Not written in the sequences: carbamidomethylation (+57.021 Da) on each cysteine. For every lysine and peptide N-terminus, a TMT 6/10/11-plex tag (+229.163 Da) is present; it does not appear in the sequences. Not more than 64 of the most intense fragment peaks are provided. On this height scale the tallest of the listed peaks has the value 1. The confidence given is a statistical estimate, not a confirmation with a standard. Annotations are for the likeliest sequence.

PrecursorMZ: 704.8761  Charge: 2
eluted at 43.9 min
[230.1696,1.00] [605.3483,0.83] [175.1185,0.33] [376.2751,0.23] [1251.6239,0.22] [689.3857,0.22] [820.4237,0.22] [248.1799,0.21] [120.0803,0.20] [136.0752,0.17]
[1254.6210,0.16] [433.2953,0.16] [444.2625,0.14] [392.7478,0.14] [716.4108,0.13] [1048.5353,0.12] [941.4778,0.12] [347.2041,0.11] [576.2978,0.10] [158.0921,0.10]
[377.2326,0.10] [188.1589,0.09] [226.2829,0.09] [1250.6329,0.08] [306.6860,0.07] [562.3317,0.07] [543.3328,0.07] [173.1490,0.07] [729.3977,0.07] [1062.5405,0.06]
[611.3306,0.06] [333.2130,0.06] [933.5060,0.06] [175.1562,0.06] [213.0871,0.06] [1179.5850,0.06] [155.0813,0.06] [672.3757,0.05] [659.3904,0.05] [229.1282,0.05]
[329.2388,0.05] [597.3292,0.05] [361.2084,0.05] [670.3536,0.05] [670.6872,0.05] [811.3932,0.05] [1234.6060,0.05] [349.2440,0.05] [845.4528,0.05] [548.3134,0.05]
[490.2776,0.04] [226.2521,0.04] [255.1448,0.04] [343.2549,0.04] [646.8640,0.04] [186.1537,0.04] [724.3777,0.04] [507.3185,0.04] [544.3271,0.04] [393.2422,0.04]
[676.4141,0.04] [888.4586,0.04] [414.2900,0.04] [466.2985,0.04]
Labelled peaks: y1-NH3+ (158.0921), y1+ (175.1185), y2-NH3+ (229.1282), intact tag (230.1696), a1+ (333.2130), y3+ (347.2041), b1+ (361.2084), b4+ (576.2978), b5+ (689.3857), b6+ (820.4237), b7+ (933.5060), y10+ (1048.5353), b8+ (1062.5405)
Best hit: MGSALMIETAR
ID confidence: high, 99%
Mods: only the fixed ones | Precursor mass error: -2.9 ppm | Share of listed intensity explained: 34% | Protein: Calcium-independent phospholipase A2-gamma (PNPLA8, Q9NP80) | Species: Homo sapiens | Neutral mass: 1407.738 Da

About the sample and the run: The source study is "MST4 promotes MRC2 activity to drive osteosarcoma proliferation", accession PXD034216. Sample: Homo sapiens. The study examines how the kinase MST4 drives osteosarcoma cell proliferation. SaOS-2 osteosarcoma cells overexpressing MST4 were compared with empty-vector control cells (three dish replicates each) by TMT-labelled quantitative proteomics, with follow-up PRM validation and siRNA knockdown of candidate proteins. Conditions of this sample: strain: SaOS-2; material: osteosarcoma cells; tmt mix: MST4 overexpression and empty vector control, three replicates each. Peptides were generated by digestion with trypsin. Tandem mass spectra were obtained on Orbitrap Fusion by means of HCD fragmentation.